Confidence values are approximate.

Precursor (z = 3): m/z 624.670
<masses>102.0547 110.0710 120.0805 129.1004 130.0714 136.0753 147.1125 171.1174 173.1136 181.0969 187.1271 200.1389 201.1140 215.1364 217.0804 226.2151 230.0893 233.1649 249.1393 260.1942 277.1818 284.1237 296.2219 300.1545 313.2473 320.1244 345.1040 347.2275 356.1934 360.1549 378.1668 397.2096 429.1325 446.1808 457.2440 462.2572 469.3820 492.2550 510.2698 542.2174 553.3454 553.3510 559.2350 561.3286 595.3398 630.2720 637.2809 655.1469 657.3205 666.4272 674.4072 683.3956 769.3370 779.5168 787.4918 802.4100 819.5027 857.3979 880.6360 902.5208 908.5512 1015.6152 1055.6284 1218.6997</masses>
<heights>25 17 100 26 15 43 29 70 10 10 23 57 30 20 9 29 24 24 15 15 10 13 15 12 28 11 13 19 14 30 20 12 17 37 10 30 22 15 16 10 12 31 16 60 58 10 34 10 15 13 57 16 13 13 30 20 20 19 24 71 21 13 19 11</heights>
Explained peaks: y8 = 902.5208, y5 = 561.3286, a2 = 200.1389, y6 = 674.4072, y4 = 462.2572, y7 = 787.4918, y1 = 147.1125, immonium E = 102.0547, y3 = 347.2275, b8 = 857.3979, b5-H2O = 510.2698, y2 = 260.1942, b6 = 657.3205, b3 = 356.1934, b7-NH3 = 769.3370, y9 = 1015.6152, internal-ALD = 300.1545, b4 = 457.2440
Match: NIQTAEEALDLIVDSIK - firm
Modified residues: none | Formula: C81H138N20O30 | Calculated mass: 1870.9888 Da | Share of listed intensity explained: 32% | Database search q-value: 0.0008 | Peptide ends: one end was not made by the enzyme | Order not shown by the fragments: N1-Q3, A5-E6, E7-A8

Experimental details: Peptides were generated by digestion with trypsin.